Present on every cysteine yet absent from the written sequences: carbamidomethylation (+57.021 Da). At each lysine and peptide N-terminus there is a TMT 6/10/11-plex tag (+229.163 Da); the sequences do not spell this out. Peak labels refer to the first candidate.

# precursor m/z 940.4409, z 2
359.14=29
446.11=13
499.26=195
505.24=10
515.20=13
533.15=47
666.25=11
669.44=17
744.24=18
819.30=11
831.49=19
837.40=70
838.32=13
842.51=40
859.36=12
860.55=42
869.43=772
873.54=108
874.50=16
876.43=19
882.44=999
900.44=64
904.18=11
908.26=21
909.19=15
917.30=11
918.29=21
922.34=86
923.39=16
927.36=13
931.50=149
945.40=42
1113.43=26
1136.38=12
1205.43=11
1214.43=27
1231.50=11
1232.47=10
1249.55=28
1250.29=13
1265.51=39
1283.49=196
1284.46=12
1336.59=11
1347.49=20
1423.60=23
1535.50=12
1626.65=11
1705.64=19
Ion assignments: 499.26 y5 | 359.14 b1 | 533.15 b3 | 945.40 b7 | 1113.43 b9 | 1214.43 b10 | 1705.64 b15 | 837.40 y9-H3PO4 | 918.29 y9-NH3 | 1249.55 y13-H3PO4 | 1336.59 y14-H3PO4 | 1423.60 y15-H3PO4 | 515.20 b3-H2O | 927.36 b7-H2O | 1283.49 b11-H3PO4 | 931.50 parent-H2O++ | 1284.46 b11-H3PO4 M+1
Candidates, best first: {"ESSPNSNPATS(ph)PGGIR": "very high, 99%"}
Mods: phosphorylation on S11; Explained intensity: 27%; Protein: 5'-AMP-activated protein kinase subunit gamma-2 (PRKAG2, Q9UGJ0); Residues: 133-148; Precursor neutral mass: 1878.867 Da; Stretches of unproven order: P4-N7, P8-A9, P12-I15

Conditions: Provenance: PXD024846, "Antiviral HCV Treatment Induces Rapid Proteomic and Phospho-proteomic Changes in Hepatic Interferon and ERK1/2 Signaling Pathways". The biological source of the sample is Homo sapiens. Experimental condition: material: liver biopsy; clinical group: chronic hepatitis C virus infection; treatment: before and after direct-acting antiviral therapy mixed in TMT plex. Instrument for these spectra: Orbitrap Fusion. Fragment tolerance: 0.5 m/z.